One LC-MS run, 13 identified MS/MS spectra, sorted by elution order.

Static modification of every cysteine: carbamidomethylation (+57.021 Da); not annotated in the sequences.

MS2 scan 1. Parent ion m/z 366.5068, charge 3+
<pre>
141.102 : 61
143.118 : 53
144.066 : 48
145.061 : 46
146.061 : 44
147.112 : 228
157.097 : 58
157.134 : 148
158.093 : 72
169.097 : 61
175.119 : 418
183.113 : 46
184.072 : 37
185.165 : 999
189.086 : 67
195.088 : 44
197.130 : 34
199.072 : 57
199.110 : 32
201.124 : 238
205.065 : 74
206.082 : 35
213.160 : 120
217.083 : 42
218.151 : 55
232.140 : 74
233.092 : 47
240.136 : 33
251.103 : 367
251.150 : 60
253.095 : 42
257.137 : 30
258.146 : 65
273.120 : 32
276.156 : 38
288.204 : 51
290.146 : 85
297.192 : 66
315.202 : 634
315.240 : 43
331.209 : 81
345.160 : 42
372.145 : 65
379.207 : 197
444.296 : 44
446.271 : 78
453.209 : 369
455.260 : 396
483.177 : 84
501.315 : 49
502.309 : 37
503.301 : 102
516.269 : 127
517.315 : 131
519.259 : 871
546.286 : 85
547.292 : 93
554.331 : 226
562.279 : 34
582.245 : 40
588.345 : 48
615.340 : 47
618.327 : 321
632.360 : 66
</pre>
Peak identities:
175.119  y1
232.140  y2
379.207  y3
516.269  y4
615.340  y5
195.088  b2
483.177  b4
582.245  b5
158.093  y1-17
ID: HGCQVHFGR (high)

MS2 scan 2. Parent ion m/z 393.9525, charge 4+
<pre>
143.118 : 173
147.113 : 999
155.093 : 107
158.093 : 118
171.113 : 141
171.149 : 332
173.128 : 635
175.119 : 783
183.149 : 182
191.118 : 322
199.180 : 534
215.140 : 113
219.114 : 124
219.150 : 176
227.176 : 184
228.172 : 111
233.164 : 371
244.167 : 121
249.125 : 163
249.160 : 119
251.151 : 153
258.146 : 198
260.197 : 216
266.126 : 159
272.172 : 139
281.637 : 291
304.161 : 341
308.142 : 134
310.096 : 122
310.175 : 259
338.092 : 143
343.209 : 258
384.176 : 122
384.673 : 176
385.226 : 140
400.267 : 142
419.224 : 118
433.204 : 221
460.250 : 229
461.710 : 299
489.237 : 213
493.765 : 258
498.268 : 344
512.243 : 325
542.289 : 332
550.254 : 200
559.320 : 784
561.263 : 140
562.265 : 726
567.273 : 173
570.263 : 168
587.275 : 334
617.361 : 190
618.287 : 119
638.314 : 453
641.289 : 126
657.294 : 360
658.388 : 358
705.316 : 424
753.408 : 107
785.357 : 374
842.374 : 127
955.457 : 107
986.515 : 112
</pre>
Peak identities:
175.119  y1
304.161  y2
489.237  y4
618.287  y5
705.316  y6
842.374  y7
955.457  y8
158.093  y1-17
171.149  a2
228.172  a3
ID: VVGPHQLHSEANER (very high)

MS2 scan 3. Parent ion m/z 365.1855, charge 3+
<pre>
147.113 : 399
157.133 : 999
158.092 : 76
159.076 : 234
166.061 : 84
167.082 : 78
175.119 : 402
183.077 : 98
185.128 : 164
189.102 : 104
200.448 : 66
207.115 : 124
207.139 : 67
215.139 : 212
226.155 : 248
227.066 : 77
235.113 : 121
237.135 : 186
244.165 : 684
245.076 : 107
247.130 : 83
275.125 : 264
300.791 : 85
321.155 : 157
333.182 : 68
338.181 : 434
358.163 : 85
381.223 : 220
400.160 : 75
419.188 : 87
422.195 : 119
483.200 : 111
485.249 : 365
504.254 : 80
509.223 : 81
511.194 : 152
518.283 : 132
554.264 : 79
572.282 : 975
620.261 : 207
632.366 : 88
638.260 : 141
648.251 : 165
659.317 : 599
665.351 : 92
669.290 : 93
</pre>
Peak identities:
147.113  y1
244.165  y2
381.223  y3
518.283  y4
665.351  y5
333.182  y5^2
185.128  b2
226.155  y2-18
157.133  a2
358.163  LED internal
400.160  DFH internal
422.195  FHH internal
ID: ALEDFHHPK (very high)

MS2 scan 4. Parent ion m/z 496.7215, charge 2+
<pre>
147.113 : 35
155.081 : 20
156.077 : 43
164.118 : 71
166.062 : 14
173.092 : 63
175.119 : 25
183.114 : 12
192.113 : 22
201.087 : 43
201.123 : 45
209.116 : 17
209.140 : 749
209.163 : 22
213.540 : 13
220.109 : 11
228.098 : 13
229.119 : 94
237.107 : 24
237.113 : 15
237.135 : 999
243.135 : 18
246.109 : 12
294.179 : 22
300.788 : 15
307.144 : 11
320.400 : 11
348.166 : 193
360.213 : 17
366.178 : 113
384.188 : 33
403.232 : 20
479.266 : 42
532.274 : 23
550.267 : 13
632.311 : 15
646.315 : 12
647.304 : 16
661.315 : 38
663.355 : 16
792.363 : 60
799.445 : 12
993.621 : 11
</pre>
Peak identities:
175.119  y1
403.232  y3
532.274  y4
661.315  y5
792.363  y6
201.087  b2
173.092  a2
ID: AEMEEVER (high)

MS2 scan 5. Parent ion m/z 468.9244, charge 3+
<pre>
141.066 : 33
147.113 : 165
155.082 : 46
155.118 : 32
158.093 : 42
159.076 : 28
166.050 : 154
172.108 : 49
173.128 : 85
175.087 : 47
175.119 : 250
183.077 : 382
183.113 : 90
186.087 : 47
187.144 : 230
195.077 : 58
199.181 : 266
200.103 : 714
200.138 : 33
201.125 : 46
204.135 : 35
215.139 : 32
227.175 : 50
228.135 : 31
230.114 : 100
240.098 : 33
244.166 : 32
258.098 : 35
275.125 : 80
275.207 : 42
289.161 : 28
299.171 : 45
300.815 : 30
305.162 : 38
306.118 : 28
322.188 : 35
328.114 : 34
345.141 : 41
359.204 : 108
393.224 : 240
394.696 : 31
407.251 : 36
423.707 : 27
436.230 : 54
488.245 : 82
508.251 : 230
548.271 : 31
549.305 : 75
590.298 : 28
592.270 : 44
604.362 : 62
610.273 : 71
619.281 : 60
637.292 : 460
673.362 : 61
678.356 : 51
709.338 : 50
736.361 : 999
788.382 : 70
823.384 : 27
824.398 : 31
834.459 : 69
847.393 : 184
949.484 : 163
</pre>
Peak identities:
147.113  y1
275.207  y2
604.362  y5
834.459  y7
949.484  y8
227.175  b2
199.181  a2
ID: LITQDTESELKK (high)
Probable co-eluting peptide: AQVEDAFR, charge 2, m/z 468.23; its peaks: y1 175.119, b2 200.103, b3 299.171, y2 322.188, y3 393.224, y4 508.251, y5 637.292, y6 736.361

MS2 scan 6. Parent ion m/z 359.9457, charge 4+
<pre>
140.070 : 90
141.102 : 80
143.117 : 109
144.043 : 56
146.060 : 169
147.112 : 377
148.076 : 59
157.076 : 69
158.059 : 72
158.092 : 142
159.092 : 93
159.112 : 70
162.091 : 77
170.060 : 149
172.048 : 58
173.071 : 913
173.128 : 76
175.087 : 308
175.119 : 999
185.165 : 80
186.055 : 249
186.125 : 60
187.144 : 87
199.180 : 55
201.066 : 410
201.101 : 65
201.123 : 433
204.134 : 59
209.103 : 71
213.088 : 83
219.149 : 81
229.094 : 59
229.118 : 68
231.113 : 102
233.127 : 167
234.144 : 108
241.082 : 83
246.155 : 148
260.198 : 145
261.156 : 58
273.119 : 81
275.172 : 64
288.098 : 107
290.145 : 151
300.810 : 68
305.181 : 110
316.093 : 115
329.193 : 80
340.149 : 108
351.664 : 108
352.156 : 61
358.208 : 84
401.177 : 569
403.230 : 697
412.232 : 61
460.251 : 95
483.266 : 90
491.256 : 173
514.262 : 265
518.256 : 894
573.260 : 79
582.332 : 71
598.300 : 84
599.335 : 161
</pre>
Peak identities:
147.112  y1
204.134  y2
275.172  y3
412.232  y4
483.266  y5
582.332  y6
401.177  b3
514.262  b4
186.125  y2-18
ID: REDLLNNVAHAGK (high)

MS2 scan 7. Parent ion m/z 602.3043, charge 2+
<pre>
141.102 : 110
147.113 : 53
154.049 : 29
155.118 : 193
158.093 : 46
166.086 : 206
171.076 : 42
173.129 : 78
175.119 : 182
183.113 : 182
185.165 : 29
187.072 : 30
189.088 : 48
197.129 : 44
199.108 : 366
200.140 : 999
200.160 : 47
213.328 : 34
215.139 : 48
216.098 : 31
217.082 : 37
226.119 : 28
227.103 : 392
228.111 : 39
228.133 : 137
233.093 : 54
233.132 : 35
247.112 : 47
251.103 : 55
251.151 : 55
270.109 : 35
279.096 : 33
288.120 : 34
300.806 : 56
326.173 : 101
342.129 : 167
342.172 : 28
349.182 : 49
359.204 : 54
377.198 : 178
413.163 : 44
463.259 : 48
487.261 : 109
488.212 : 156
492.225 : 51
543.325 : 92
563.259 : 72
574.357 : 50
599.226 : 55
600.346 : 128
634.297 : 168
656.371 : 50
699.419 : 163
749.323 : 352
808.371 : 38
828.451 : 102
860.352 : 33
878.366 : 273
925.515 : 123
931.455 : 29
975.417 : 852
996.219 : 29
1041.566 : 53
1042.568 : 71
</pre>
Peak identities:
175.119  y1
359.204  y3
487.261  y4
600.346  y5
699.419  y6
828.451  y7
925.515  y8
463.259  y8^2
279.096  b2
158.093  y1-17
342.172  y3-17
251.103  a2
ID: YDPEVIQSPR (high)
Probable co-eluting peptide: NIPEDAADMAR, charge 2, m/z 601.78; its peaks: b2 228.133, y3 377.198, y4 492.225, y5 563.259, y6 634.297, y7 749.323, y8 878.366, y9 975.417

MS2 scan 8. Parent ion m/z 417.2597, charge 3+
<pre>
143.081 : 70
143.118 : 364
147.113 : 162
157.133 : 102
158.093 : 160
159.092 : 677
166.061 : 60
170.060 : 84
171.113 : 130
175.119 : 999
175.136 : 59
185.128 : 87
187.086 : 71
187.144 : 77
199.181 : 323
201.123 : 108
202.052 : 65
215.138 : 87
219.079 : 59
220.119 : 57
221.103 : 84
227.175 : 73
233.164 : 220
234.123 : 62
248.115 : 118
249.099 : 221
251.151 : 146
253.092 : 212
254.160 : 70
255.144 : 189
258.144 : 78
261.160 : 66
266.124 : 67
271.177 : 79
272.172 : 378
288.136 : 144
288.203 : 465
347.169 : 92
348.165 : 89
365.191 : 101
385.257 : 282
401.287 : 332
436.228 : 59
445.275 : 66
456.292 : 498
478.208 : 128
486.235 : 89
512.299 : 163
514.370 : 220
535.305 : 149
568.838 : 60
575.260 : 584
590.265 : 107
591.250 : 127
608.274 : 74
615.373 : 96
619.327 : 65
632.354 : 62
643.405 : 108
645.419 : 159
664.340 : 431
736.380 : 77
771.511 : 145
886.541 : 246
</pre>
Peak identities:
175.119  y1
288.203  y2
401.287  y3
514.370  y4
643.405  y5
771.511  y6
886.541  y7
512.299  y8^2
568.838  y9^2
227.175  b2
158.093  y1-17
271.177  y2-17
199.181  a2
ID: LLHDKELLLR (very high)
Probable co-eluting peptide: QHVQDWAIPR, charge 3, m/z 417.22; its peaks: b2 266.124, y2 272.172, b3 365.191, y3 385.257, y4 456.292, b5 608.274

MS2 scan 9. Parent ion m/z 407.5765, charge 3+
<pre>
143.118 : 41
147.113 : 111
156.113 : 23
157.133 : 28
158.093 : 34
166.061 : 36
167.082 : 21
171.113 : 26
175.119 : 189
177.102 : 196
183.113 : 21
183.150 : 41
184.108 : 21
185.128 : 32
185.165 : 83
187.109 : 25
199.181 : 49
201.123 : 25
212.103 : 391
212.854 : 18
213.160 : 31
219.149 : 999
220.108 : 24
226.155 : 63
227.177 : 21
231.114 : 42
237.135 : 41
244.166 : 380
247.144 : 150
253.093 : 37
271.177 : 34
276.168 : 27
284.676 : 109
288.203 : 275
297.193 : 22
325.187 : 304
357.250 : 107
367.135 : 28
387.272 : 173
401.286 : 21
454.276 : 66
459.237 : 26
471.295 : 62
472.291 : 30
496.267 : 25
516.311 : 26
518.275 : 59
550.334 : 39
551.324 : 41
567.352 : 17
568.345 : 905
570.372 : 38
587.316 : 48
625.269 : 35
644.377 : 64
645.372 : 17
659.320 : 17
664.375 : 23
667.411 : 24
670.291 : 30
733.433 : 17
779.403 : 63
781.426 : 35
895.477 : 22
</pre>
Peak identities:
175.119  y1
288.203  y2
401.286  y3
516.311  y4
644.377  y5
781.426  y6
895.477  y7
213.160  b2
158.093  y1-17
271.177  y2-17
496.267  y8-17^2
185.165  a2
ID: VLLNHQDLLR (high)
Probable co-eluting peptide: FVPNLPK, charge 2, m/z 407.75; its peaks: y1 147.113, y2 244.166, b2 247.144, y3 357.250, y4 471.295, y5 568.345, y6 667.411

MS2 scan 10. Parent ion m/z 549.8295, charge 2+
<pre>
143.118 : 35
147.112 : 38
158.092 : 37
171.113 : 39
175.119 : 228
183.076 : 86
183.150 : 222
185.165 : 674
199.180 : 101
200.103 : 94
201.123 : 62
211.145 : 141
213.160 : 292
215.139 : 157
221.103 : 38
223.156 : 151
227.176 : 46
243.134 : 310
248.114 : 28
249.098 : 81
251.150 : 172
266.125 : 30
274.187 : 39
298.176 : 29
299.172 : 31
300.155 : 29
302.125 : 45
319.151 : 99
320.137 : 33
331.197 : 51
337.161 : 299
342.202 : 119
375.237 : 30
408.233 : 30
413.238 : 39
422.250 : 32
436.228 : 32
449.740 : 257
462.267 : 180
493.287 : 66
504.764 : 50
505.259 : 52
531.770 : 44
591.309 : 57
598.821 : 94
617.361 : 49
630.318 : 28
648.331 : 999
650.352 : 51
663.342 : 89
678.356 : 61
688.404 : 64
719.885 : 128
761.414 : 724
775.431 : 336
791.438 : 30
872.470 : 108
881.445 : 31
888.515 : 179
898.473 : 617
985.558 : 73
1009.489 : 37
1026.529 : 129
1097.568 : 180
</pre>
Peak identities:
175.119  y1
274.187  y2
617.361  y5
688.404  y6
775.431  y7
888.515  y8
493.287  y9^2
211.145  b2
158.092  y1-17
183.150  a2
ID: LPLSATELVR (very high)

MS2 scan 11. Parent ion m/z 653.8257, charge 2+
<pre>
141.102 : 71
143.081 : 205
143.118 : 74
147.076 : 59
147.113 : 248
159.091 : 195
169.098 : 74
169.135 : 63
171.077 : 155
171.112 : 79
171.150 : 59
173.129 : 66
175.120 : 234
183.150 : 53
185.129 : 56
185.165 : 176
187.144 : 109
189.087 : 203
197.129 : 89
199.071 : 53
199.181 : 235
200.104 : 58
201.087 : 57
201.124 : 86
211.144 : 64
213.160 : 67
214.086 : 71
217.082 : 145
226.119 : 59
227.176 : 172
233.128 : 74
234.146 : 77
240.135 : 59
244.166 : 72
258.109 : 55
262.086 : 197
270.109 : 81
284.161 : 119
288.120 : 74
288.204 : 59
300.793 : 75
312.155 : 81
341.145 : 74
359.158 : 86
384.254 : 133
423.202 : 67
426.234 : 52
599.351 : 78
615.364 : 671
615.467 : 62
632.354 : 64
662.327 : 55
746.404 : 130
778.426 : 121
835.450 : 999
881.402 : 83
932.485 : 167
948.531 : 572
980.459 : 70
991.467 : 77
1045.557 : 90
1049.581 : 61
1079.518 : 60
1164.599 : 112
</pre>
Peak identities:
147.113  y1
234.146  y2
632.354  y6
746.404  y7
932.485  y8
1045.557  y9
262.086  b2
159.091  W immonium
ID: TCLWNVDAISK (high)
Probable co-eluting peptide: AADTIGYPVMIR, charge 2, m/z 653.84; its peaks: b2 143.081, y1 175.120, b3 258.109, y2 288.204, b4 359.158, y5 615.364, y6 778.426, y7 835.450, y8 948.531, y9 1049.581

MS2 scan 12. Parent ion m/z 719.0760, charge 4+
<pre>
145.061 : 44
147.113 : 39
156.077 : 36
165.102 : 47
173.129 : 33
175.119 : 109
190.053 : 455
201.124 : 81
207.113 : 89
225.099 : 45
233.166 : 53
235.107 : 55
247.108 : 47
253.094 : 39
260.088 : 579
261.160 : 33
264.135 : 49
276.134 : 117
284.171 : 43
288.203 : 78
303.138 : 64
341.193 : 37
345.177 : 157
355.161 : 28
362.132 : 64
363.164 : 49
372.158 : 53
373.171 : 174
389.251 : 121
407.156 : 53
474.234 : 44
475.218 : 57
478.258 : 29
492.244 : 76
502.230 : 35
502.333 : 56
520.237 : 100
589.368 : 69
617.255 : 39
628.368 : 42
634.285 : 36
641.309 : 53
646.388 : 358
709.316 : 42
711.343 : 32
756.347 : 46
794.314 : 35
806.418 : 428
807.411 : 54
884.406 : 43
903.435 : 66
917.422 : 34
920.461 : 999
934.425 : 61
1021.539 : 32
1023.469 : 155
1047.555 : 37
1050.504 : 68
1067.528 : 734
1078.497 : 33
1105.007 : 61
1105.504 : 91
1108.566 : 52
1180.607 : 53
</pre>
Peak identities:
147.113  y1
284.171  y2
341.193  y3
478.258  y4
641.309  y5
756.347  y6
884.406  y7
492.244  y8^2
917.422  y15^2
1023.469  y17^2
1105.007  y18^2
190.053  b1
303.138  b2
372.158  b3-18
1105.504  y18^2+i
ID: [Acetyl]-M[Oxidation]LSFQYPDVYRDETSVQDYHGHK (very high)

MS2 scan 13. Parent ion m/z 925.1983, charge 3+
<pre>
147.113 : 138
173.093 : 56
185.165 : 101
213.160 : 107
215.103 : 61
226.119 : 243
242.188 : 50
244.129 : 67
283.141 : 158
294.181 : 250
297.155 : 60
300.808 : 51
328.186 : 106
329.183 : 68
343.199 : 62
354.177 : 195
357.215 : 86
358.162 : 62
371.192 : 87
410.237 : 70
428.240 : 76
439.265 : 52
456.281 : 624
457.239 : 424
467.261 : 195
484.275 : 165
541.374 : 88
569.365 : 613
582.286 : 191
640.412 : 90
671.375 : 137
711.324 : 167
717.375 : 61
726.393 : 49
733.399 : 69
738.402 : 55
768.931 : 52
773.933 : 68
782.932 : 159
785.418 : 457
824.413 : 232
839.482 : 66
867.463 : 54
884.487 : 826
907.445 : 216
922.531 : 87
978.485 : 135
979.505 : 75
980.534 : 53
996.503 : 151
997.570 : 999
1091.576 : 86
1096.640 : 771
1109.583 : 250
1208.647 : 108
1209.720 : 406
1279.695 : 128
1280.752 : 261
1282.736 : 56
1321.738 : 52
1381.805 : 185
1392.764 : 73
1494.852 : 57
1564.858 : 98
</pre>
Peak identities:
147.113  y1
294.181  y2
457.239  y3
671.375  y5
785.418  y6
884.487  y7
997.570  y8
1096.640  y9
1209.720  y10
1280.752  y11
1381.805  y12
242.188  b2
357.215  b3
456.281  b4
569.365  b5
922.531  b9
1279.695  b12
1392.764  b13
1564.858  b15
782.932  b15^2
839.482  b16^2
867.463  y7-17
980.534  y8-17
1321.738  y24-18^2
738.402  b14-18^2
773.933  b15-18^2
541.374  a5
173.093  TA internal
185.165  VI-28 internal
213.160  VI internal
215.103  DV internal
226.119  PQ internal
244.129  KD internal
283.141  PQG internal
328.186  DVI internal
329.183  NTI internal
343.199  KDV internal
354.177  PQGA internal
358.162  IDE internal
467.261  PQGAI internal
582.286  PQGAID internal
ID: IKDVIPQGAIDELTALVLVNTIYFK (very high)

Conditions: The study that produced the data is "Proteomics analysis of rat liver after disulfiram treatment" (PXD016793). Organism(s): Rattus norvegicus. Sample details: strain: Sprague-Dawley; material: liver; treatment: none (standard diet alone); dose: 0 mg/kg body weight; medium: standard diet; time: 12 weeks. Proteins were digested with trypsin. The mass spectrometer used was Q Exactive, with HCD as the fragmentation method.